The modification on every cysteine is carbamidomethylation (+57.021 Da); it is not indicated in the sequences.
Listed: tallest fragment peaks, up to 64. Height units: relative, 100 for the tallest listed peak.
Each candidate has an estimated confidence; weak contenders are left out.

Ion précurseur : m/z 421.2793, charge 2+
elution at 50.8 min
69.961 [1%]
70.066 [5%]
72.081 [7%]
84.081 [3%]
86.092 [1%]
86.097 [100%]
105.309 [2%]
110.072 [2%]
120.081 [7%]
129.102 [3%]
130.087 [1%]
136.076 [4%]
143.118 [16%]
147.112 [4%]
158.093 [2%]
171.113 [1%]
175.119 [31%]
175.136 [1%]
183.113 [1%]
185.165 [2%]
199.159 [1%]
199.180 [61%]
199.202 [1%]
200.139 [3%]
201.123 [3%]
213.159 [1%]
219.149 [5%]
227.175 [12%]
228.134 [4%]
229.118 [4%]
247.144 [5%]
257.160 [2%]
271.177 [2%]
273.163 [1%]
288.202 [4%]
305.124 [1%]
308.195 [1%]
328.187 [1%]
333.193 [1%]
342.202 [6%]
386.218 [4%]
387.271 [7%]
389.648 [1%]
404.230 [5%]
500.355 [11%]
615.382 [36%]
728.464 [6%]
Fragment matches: 72.08: imm V, 86.10: imm L/I, 158.09: y1-NH3, 175.12: y1, 185.17: internal IV-CO, 199.18: a2, 201.12: internal LD-CO, 213.16: internal IV, 227.18: b2, 229.12: internal LD, 271.18: y2-NH3, 288.20: y2, 308.20: y5^2+, 328.19: internal DIV, 342.20: b3, 387.27: y3, 500.36: y4, 615.38: y5, 728.46: y6
Candidates, best first:
- ILDIVLR, 0.70
- LLDLVIR, 0.30
I/L variants: identical fragment masses.
Neutral mass: 840.544 Da

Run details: Species sampled: Psylliodes chrysocephalus. Sample conditions: material: whole body, adult females (pool of 4). Digestion: trypsin. Fragmentation by HCD; spectra measured on Q Exactive.